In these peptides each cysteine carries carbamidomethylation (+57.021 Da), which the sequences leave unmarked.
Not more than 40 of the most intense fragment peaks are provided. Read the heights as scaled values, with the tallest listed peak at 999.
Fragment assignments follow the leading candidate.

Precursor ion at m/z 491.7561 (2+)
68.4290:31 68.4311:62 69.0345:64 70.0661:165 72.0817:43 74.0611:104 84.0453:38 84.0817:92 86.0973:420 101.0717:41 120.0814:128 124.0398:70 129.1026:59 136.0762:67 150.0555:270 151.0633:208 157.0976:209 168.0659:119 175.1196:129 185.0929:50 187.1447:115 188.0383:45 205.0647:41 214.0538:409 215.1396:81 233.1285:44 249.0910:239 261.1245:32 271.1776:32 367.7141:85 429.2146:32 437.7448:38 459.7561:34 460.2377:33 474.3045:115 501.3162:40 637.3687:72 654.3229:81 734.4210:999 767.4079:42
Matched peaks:
- y1 +R, 175.1196
- y4 +SVI, 474.3045
- y5 +Y, 637.3687
- y6 +P, 734.4210
- y6^2+, 367.7141
- b2 +TM(ox), 249.0910
- y2-NH3, 271.1776
- b2-CH4SO, 185.0929
- a1, 74.0611
- p-CH4SO^2+, 459.7561
- int(PY-CO), 233.1285
- int(PY), 261.1245
- Imm-P, 70.0661
- Imm-V, 72.0817
- Imm-L/I, 86.0973
- Imm-Y, 136.0762
Best candidate: TM(ox)PYSVIR [0.98]
PTMs: oxidation on M2 | Calculated monoisotopic mass: 981.4954 Da | Precursor error: +2.3 ppm | Matched intensity: 53% | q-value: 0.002 | Neutral mass: 981.498 Da | Specificity: one end was not made by the enzyme

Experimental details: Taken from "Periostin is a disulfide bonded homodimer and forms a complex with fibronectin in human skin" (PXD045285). The biological material was derived from Homo sapiens. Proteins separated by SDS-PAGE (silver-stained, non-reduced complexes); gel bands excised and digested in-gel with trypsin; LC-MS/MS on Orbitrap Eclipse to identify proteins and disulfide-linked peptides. Conditions of this sample: material: pulmonary fibroblasts; fraction: gel band 2; extract: silver-stained gel band, in-gel tryptic digest. The peptides result from digestion with trypsin. Tandem mass spectra were obtained on Orbitrap Eclipse by means of HCD fragmentation.